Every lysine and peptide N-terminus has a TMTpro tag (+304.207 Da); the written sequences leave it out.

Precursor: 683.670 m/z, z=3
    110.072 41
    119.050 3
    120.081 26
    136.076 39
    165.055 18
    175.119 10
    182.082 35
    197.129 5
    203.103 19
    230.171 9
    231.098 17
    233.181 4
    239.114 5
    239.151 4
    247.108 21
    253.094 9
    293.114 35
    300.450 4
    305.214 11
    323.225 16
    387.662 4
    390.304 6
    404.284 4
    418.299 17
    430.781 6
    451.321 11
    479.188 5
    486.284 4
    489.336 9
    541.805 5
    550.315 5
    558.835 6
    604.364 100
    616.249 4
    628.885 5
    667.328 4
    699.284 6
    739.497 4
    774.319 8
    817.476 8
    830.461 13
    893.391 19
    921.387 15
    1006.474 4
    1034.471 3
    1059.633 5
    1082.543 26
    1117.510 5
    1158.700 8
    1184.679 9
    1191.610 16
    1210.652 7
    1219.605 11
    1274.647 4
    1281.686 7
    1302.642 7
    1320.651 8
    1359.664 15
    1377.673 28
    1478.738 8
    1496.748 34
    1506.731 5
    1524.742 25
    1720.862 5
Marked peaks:
110.072 → immonium H
120.081 → immonium F
136.076 → immonium Y
182.082 → y1
203.103 → int. TE-CO
231.098 → int. TE
239.114 → int. HT
253.094 → int. HD
293.114 → y2-H2O
305.214 → cleaved tag
390.304 → a1
418.299 → b1
479.188 → int. DPEH
489.336 → b2
604.364 → b3
616.249 → int. PEHDH
830.461 → b5
1082.543 → b7
1191.610 → a8
1219.605 → b8
1302.642 → b9-H2O
1320.651 → b9
1359.664 → b10-H2O
1377.673 → b10
1496.748 → a11
1506.731 → b11-H2O
1524.742 → b11
1720.862 → b13-H2O
What it could be:
1. IADPEHDHTGFLTEY (prob. 99%)
Formula: C86[13C]7H134N20[15N]2O30 | Bond coverage: 10 of 14 | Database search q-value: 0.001 | Observed mass: 2047.988 Da | Termini: one end was not made by the enzyme | Stretches of unproven order: P4-E5, H6-D7, L12-E14

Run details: Taxonomy: Homo sapiens. Digest: trypsin. The instrument in this experiment was Q Exactive HF-X. The peak lists were processed by MaxQuant, which moves fragments of known charge to their 1+ m/z.